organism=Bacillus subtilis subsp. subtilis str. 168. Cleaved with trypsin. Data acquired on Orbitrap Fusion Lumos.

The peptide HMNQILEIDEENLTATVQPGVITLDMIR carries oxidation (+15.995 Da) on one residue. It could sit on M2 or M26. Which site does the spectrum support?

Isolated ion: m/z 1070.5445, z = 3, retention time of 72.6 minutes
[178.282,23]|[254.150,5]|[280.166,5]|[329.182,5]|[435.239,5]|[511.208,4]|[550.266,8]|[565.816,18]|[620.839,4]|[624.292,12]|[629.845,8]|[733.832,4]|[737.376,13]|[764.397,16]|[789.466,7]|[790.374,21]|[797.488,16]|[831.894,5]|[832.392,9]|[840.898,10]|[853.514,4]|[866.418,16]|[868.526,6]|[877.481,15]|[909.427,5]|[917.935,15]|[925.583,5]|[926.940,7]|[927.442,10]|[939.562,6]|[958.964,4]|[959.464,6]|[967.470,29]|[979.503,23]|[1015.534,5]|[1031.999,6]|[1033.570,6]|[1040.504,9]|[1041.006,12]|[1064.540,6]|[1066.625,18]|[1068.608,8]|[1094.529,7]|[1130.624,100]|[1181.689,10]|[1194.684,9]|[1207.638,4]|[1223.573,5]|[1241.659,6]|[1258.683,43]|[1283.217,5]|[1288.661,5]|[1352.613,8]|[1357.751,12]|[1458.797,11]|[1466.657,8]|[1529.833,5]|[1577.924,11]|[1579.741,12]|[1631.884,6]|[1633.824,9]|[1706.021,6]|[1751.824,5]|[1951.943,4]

Agreement with b8 at 979.503, y10 at 1130.624 and y11 at 1258.683 is found for M26 but not for M2. The site of modification is M26; the peptide is HMNQILEIDEENLTATVQPGVITLDM[Oxidation]IR.

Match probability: 99%
Assignments:
254.150,int PGV
329.182,int NLT
435.239,y3
511.208,b4
550.266,y4
565.816,y10 2+
620.839,y11-H2O 2+
624.292,b5
629.845,y11 2+
733.832,b12 2+
737.376,b6
764.397,y6
790.374,b13 2+
831.894,b14-H2O 2+
832.392,b14-NH3 2+
840.898,b14 2+
866.418,b7
877.481,y7
917.935,b16-H2O 2+
926.940,b16 2+
927.442,b16 2+ 13C
967.470,b17-H2O 2+
979.503,b8
1031.999,b18-NH3 2+
1033.570,y9
1040.504,b18 2+
1041.006,b18 2+ 13C
1064.540,precursor-H2O 3+
1066.625,y10-CH4SO
1094.529,b9
1130.624,y10
1194.684,y11-CH4SO
1223.573,b10
1241.659,y11-NH3
1258.683,y11
1352.613,b11
1357.751,y12
1458.797,y13
1466.657,b12
1529.833,y14
1579.741,b13
1751.824,b15
1951.943,b17